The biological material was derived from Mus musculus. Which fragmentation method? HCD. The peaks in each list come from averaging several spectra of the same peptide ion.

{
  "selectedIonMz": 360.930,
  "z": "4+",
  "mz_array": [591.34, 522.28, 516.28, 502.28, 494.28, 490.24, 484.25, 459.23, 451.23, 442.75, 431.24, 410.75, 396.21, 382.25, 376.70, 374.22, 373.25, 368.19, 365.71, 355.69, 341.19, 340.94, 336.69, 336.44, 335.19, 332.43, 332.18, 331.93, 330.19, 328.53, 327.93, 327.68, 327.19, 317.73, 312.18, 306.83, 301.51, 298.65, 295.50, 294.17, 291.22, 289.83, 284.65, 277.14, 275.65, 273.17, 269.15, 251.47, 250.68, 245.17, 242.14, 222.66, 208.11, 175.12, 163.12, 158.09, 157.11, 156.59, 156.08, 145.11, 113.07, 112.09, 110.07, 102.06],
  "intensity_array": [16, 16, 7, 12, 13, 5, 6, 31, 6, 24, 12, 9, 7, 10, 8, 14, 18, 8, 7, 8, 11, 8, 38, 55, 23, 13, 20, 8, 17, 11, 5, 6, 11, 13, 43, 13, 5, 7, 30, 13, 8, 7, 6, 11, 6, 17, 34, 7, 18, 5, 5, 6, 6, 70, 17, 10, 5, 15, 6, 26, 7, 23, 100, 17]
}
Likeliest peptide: (itraq4)-QGEHRPS(ph)LHR, 99%
Modified residues: an iTRAQ 4-plex tag on the N-terminus and phosphorylation on S7
Monoisotopic mass: 1439.6905 Da
Intensity explained: 59%
Bonds covered: 7 of 9
Protein: Inositol 1,4,5-triphosphate receptor associated 2 (Irag2, Q60664)
Location: 396-405
Organism: Mus musculus
Order taken from the database: P6-L8
Identified fragments:
175.12  y1
312.18  y2
156.59  y2++
273.17  b1
330.19  b2
459.23  b3
298.65  b4++
376.70  b5++
251.47  b5+++
157.11  y1-H2O
158.09  y1-NH3
294.17  y2-H2O
494.28  y4-H3PO4
591.34  y5-H3PO4
374.22  y6-H3PO4++
442.75  y7-H3PO4++
368.19  b5-NH3++
516.28  b8-H3PO4++
245.17  a1
431.24  a3
336.44  prec-H3PO4++++
102.06  E immonium
110.07  H immonium
112.09  R-NH3 immonium
145.11  cleaved tag
336.69  prec-H3PO4++++ iso1